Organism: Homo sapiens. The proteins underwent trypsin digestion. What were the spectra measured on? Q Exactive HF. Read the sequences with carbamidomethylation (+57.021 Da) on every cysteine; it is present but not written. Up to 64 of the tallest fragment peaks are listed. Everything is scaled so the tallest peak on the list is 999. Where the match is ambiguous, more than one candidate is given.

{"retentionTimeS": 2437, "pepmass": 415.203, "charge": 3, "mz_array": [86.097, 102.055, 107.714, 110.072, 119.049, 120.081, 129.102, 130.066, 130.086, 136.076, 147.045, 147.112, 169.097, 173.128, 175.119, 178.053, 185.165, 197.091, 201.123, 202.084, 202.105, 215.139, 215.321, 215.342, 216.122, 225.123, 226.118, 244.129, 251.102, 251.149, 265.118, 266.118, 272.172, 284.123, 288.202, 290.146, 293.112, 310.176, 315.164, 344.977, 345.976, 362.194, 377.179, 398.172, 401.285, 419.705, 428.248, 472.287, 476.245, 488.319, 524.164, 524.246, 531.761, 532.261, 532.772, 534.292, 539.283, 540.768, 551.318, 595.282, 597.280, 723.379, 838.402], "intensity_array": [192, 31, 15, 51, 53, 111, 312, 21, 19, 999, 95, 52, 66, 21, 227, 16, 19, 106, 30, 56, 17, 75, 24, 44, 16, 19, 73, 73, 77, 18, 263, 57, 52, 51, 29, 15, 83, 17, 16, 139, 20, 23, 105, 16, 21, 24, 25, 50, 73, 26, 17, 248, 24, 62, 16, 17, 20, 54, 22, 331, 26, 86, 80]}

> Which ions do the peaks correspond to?
175.119 [y1]; 290.146 [y2]; 377.179 [y3]; 524.246 [y4]; 595.282 [y5]; 723.379 [y6]; 362.194 [y6++]; 838.402 [y7]; 419.705 [y7++]; 476.245 [y8++]; 540.768 [y9++]; 293.112 [b2]; 531.761 [y9-H2O++]; 532.261 [y9-NH3++]; 265.118 [a2]; 244.129 [int(DK)]; 315.164 [int(DKA)]; 428.248 [int(LDKA)]; 86.097 [imm. L/I]; 102.055 [imm. E]; 120.081 [imm. F]; 136.076 [imm. Y]

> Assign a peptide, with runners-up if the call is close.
{"YELDKAFSDR": 0.99}